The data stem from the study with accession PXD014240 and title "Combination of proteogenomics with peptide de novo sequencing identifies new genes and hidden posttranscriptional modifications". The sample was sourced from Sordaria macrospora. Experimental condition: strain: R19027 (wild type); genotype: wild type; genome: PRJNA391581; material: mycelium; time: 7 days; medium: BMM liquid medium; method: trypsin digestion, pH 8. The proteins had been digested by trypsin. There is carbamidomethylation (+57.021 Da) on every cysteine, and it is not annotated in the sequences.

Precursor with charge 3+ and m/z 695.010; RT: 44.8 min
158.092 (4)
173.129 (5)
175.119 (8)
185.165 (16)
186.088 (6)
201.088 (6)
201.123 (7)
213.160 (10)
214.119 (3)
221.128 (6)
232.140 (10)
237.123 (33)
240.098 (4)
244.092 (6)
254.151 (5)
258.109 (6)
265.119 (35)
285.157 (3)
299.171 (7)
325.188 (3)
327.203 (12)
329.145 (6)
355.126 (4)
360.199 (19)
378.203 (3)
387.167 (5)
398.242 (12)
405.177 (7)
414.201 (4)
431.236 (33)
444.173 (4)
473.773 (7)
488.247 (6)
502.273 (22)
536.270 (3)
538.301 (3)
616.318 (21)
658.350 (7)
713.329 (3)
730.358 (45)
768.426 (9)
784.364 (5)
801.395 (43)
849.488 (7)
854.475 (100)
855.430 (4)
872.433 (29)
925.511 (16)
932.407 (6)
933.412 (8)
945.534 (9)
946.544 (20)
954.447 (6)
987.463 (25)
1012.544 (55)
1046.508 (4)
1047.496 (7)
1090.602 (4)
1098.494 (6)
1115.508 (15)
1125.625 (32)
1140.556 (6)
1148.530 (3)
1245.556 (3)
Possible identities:
  IVNALDAAAEQDAANNAAGAGR: 99%
Formula: C84H139N29O33 | Monoisotopic mass: 2082.0090 Da | Cleavages seen: 15 of 21 | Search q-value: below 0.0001 | Protein match: Nuclear condensin complex subunit 3 C-terminal domain-containing protein (SMACR_07101, A0A8S8ZQ86) | Protein positions: 959-980
Annotation: 158.092 y1-NH3, 175.119 y1, 185.165 a2, 186.088 internal NA, 201.088 internal AE, 213.160 b2, 214.119 internal VN, 232.140 y2, 240.098 internal EQ-H2O, 244.092 internal QD, 258.109 internal EQ, 285.157 internal VNA, 299.171 internal NAL, 327.203 b3, 329.145 internal AEQ, 360.199 y4, 398.242 b4, 414.201 internal NALD, 431.236 y5, 444.173 internal AEQD, 502.273 y6, 616.318 y7, 713.329 y8-NH3, 730.358 y8, 768.426 b8, 784.364 y9-NH3, 801.395 y9, 872.433 y10, 987.463 y11, 1098.494 y12-NH3, 1115.508 y12
Probably mixed in: TYISAPVAVSPER, 2+, precursor 695.37. Ions: 265.119 b2, 378.203 b3, 488.247 y4, 536.270 b5, 658.350 y6, 854.475 y8, 925.511 y9, 1012.544 y10, 1125.625 y11